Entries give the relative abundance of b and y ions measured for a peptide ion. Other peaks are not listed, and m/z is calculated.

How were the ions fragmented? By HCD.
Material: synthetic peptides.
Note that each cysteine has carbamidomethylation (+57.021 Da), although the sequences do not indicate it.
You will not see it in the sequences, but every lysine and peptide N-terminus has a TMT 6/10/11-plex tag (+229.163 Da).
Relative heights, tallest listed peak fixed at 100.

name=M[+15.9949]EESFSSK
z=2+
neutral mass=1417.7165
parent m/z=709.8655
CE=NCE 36
376.276: 54 "y1"
377.206: 31 "b1"
463.308: 55 "y2"
506.248: 19 "b2"
550.340: 66 "y3"
697.408: 59 "y4"
722.323: 14 "b4"
784.440: 100 "y5"
869.391: 9 "b5"
913.483: 68 "y6"
956.423: 4 "b6"
1042.525: 77 "y7"
//

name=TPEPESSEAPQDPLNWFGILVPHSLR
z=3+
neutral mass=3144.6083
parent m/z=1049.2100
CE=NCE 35
175.119: 11 "y1"
288.203: 3 "y2"
331.218: 20 "b1"
375.235: 6 "y3"
512.294: 3 "y4"
557.313: 45 "b3"
609.347: 100 "y5"
654.366: 2 "b4"
708.415: 22 "y6"
783.409: 15 "b5"
821.499: 29 "y7"
824.970: 1 "y14++"
870.441: 10 "b6"
934.583: 9 "y8"
957.473: 10 "b7"
991.605: 61 "y9"
995.039: 2 "y17++"
1086.515: 48 "b8"
1138.673: 53 "y10"
1157.552: 90 "b9"
1254.605: 2 "b10"
1324.752: 24 "y11"
1382.664: 11 "b11"
1438.795: 20 "y12"
1497.691: 38 "b12"
1551.879: 5 "y13"
1648.932: 19 "y14"
1707.828: 3 "b14"
1763.959: 3 "y15"
1989.070: 3 "y17"
//

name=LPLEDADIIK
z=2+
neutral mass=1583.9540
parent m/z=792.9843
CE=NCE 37
343.254: 100 "b1"
376.276: 56 "y1"
440.307: 5 "b2"
489.360: 34 "y2"
553.391: 7 "b3"
602.444: 43 "y3"
621.861: 4 "y9++"
682.434: 8 "b4"
717.471: 13 "y4"
788.508: 27 "y5"
797.461: 20 "b5"
868.498: 4 "b6"
903.535: 15 "y6"
983.525: 28 "b7"
1032.578: 12 "y7"
1096.609: 10 "b8"
1145.661: 5 "y8"
1209.693: 6 "b9"
1242.714: 55 "y9"
//

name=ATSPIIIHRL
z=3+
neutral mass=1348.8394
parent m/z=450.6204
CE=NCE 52
132.102: 1 "y1"
213.135: 4 "y3++"
288.203: 12 "y2"
301.207: 63 "b1"
402.255: 84 "b2"
425.262: 40 "y3"
489.287: 100 "b3"
538.346: 27 "y4"
586.340: 2 "b4"
651.430: 9 "y5"
699.424: 2 "b5"
//

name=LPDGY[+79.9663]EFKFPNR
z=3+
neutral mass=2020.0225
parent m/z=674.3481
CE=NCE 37
175.119: 36 "y1"
289.162: 3 "y2"
343.254: 100 "b1"
386.215: 34 "y3"
440.307: 1 "b2"
445.774: 9 "y5++"
519.308: 17 "y6++"
533.283: 21 "y4"
555.334: 48 "b3"
583.830: 3 "y7++"
612.355: 8 "b4"
733.855: 56 "y9++"
744.881: 19 "b8++"
818.415: 13 "b9++"
839.895: 56 "y11++"
855.385: 3 "b5"
890.541: 1 "y5"
923.963: 9 "b11++"
984.428: 5 "b6"
1037.609: 2 "y6"
//

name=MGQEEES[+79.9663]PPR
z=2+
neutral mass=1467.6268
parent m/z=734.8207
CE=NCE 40
175.119: 52 "y1"
272.172: 13 "y2"
361.211: 24 "b1"
369.224: 100 "y3"
418.232: 12 "b2"
546.291: 24 "b3"
675.333: 41 "b4"
804.376: 45 "b5"
933.419: 15 "b6"
//

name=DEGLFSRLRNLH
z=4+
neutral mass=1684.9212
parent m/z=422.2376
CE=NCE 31
156.077: 41 "y1"
345.197: 40 "b1"
348.202: 15 "y8+++"
385.896: 9 "y9+++"
404.904: 13 "y10+++"
435.249: 9 "b9+++"
448.265: 24 "y7++"
473.263: 26 "b10+++"
474.240: 40 "b2"
510.958: 14 "b11+++"
521.799: 89 "y8++"
531.261: 100 "b3"
578.341: 17 "y9++"
606.852: 9 "y10++"
644.345: 17 "b4"
671.373: 12 "y11++"
//